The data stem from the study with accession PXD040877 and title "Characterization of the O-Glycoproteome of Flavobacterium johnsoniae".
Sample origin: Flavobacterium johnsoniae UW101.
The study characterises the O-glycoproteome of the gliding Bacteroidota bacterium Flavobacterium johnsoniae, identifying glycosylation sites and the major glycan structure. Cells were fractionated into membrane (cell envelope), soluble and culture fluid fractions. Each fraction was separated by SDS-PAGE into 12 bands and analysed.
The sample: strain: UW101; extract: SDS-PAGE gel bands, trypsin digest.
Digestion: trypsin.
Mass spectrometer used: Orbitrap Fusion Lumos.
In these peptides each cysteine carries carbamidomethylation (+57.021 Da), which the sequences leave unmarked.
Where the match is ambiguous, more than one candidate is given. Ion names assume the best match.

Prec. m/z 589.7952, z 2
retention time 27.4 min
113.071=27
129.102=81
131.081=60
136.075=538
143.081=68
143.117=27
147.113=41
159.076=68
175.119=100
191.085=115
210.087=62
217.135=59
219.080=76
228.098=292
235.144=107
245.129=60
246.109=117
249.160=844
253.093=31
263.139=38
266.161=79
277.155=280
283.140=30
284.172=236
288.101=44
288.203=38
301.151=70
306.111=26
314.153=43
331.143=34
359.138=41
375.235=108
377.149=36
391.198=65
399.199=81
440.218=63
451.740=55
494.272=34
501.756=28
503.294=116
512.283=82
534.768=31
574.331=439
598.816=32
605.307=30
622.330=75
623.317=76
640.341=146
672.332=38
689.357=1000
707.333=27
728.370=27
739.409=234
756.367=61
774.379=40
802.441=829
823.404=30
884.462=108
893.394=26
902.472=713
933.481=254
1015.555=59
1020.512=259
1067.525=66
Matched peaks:
y1+ +R	175.12
y2+ +I	288.20
y3+ +S	375.24
y4+ +Q	503.29
y5+ +A	574.33
y6+ +D	689.36
y7+ +L	802.44
y8+ +M	933.48
y9+ +S	1020.51
b2+ +AS	159.08
b3+ +S	246.11
b4+ +M	377.15
y6-NH3+	672.33
y9-H2O++	501.76
b3-H2O+	228.10
b4-H2O+	359.14
a2+	131.08
int(SM-CO)	191.09
int(ML-CO)	217.14
int(SM)	219.08
int(ML)	245.13
int(SSM-H2O)	288.10
int(SSM)	306.11
Candidate peptides:
1. ASSMLDAQSIR | 0.99
Formula: C47H83N15O18S
Calculated mass: 1177.5761 Da
Intensity explained: 47%
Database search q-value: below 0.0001
Source protein: VWFA domain-containing protein (Fjoh_2058, A5FI82)
Residues: 1716-1726
Neutral mass: 1177.576 Da
Looks chimeric with: YIYVQLDHK (2+), giving y1+ 147.11, b2+ 277.16, y2+ 284.17, y3+ 399.20, b3+ 440.22, y4+ 512.28, y5+ 640.34, y6+ 739.41, y7+ 902.47, y8+ 1015.56